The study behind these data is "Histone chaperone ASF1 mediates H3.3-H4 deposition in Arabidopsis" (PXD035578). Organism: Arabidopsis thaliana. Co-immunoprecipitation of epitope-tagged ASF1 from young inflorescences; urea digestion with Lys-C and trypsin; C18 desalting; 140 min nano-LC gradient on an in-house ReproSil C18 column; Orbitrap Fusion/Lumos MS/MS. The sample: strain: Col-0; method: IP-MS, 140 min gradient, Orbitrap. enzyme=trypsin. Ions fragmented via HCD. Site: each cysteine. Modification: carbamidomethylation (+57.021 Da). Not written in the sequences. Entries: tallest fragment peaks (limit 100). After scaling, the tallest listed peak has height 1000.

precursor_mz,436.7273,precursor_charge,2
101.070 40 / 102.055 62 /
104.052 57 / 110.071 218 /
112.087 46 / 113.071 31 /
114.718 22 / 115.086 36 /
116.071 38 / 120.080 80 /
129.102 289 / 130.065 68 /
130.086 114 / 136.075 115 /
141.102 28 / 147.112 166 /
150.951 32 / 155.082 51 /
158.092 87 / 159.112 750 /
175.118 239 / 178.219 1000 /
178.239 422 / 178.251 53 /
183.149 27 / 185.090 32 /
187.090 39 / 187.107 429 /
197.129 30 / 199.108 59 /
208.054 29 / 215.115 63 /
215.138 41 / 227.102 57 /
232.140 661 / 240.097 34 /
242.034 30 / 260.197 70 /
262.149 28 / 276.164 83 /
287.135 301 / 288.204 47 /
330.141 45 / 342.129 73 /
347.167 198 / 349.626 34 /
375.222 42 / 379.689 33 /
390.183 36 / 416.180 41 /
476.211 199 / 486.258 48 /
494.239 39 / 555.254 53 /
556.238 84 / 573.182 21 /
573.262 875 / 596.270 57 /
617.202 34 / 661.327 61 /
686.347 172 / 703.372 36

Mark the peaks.
175.118 y1; 232.140 y2; 347.167 y3; 476.211 y4; 573.262 y5; 287.135 y5^2+; 686.347 y6; 187.107 b2; 158.092 y1-17; 215.115 y2-17; 330.141 y3-17; 555.254 y5-18; 556.238 y5-17; 159.112 a2; 199.108 int(PE-28); 227.102 int(PE); 342.129 int(PED); 102.055 imm E; 112.087 imm R-17

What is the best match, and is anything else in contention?
- SVIPEDGR (99%)

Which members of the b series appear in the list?
b2.

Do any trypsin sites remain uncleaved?
Zero missed sites.